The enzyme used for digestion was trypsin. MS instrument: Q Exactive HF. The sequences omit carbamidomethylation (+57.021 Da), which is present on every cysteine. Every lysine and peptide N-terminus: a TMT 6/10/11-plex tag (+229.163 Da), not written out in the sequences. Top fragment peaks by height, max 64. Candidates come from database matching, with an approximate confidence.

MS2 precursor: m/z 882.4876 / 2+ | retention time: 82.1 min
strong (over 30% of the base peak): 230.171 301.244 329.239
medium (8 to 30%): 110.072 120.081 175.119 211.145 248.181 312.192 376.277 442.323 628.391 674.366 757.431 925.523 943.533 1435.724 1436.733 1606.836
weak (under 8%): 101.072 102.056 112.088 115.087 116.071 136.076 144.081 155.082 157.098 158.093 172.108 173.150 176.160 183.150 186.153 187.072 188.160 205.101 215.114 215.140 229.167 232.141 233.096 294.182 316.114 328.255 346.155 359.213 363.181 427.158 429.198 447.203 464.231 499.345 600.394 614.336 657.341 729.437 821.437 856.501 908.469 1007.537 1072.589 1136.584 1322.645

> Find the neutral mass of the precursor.
(m/z − 1.00728) × 2 = 1762.961 Da.

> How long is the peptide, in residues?
14 residues long.

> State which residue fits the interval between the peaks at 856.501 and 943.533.
For a gap of 87.032, the match is serine (S), with residue mass 87.032.

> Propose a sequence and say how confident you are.
- VLGEEVSFPLTMGR	secure, 99%

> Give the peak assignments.
102.056  imm. E
112.088  imm. R-NH3
120.081  imm. F
158.093  y_1-NH3+
175.119  y_1+
183.150  PL-CO internal
187.072  GE internal
205.101  TM-CO internal
211.145  PL internal
215.114  y_2-NH3+
215.140  LT internal
230.171  tag ion
232.141  y_2+
233.096  TM internal
294.182  PLT-H2O internal
301.244  a_1+
312.192  PLT internal
316.114  GEE internal
329.239  b_1+
346.155  y_3-NH3+
363.181  y_3+
429.198  LGEE internal
442.323  b_2+
447.203  y_4-NH3+
464.231  y_4+
499.345  b_3+
600.394  a_4+
628.391  b_4+
657.341  y_6-NH3+
674.366  y_6+
729.437  a_5+
757.431  b_5+
821.437  y_7+
856.501  b_6+
908.469  y_8+
925.523  b_7-H2O+
943.533  b_7+
1007.537  y_9+
1072.589  b_8-H2O+
1136.584  y_10+
1322.645  y_12+
1435.724  y_13+
1436.733  y_13+ 13C

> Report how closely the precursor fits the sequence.
The calculated value is m/z 882.4818, and the resulting error is +6.6 ppm.